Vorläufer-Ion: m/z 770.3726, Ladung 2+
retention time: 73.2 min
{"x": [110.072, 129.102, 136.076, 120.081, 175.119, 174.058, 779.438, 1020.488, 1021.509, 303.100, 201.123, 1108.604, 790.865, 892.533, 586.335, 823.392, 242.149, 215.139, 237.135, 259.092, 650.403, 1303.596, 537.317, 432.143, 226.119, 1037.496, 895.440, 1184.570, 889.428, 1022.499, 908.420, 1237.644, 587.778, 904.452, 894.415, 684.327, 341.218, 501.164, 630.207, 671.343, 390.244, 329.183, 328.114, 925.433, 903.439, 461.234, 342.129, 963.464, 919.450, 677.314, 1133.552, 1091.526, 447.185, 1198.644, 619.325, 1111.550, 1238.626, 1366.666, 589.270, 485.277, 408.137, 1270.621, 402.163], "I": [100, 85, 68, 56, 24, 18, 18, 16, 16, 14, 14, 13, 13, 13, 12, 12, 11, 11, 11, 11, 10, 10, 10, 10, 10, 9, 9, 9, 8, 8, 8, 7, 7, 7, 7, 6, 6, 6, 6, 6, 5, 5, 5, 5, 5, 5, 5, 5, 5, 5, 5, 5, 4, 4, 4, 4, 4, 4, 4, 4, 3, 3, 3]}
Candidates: {"(ac)-MEESELEIFRSK": 0.99}
PTMs: acetylation on the N-terminus
Calculated monoisotopic mass: 1538.7287 Da
Precursor mass error: +1.3 ppm
From protein: F-box only protein 15 (Fbxo15, Q3TJW2)
Residues: 1-12
Measured neutral mass: 1538.731 Da
Identified fragments:
m/z 390.24: y3 +RSK
m/z 537.32: y4 +F
m/z 650.40: y5 +I
m/z 779.44: y6 +E
m/z 892.53: y7 +L
m/z 1108.60: y9 +SE
m/z 1237.64: y10 +E
m/z 619.33: y10(2+)
m/z 1366.67: y11 +E
m/z 174.06: b1 +(ac)-M
m/z 303.10: b2 +E
m/z 432.14: b3 +E
m/z 129.10: y1-18
m/z 501.16: b4-18
m/z 630.21: b5-18
m/z 120.08: F immonium
Likely co-fragmented peptide: KMDEYVASLHLPSFDAHLTELTDDQAK (4+, m/z 769.38): y4 461.23, y6 677.31, y9 1020.49, b9 1037.50, y11 1270.62

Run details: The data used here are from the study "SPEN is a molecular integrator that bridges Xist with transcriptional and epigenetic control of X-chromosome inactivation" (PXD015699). Source organism: Mus musculus. Recorded for this sample: material: nuclear extract; extract: GFP-trap immunoprecipitate. Enzyme: trypsin. MS2 spectra: HCD, acquired on Q Exactive HF-X.